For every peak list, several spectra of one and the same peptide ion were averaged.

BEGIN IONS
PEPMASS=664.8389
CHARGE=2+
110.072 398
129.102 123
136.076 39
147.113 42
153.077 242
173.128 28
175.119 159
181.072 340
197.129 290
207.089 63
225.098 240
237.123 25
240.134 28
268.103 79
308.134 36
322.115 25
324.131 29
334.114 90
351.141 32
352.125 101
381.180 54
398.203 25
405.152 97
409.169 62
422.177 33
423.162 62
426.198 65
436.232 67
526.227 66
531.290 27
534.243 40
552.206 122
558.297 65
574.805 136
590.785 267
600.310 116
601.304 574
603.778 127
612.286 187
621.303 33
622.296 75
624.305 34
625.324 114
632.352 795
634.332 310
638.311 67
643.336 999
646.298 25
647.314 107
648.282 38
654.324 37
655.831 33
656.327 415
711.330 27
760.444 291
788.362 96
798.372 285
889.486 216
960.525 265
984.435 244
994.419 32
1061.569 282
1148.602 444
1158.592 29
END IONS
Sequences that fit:
  [Carbamyl]-HSTAEKPVFNR	very strong, 99%
Modified residues: carbamylation on the N-terminus; Elemental formula: C57H89N19O18; Calculated mass: 1327.6633 Da; Explained intensity: 46%; Residues whose order the peaks leave open: P7-V8, F9-N10
Fragment ions:
m/z 632.352: y5
m/z 1148.602: y10
m/z 656.327: precursor-NH3^2
m/z 110.072: Imm-H
m/z 181.072: b1
m/z 760.444: y6
m/z 197.129: internal-PV
m/z 1061.569: y9
m/z 960.525: y8
m/z 153.077: a1
m/z 889.486: y7
m/z 175.119: y1
m/z 574.805: y10^2
m/z 268.103: b2
m/z 436.232: y3
m/z 422.177: b4-H2O
m/z 655.831: precursor-H2O^2
m/z 351.141: b3-H2O
m/z 531.290: y9^2

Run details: The sample derives from Escherichia coli. Precursor fragmentation: HCD.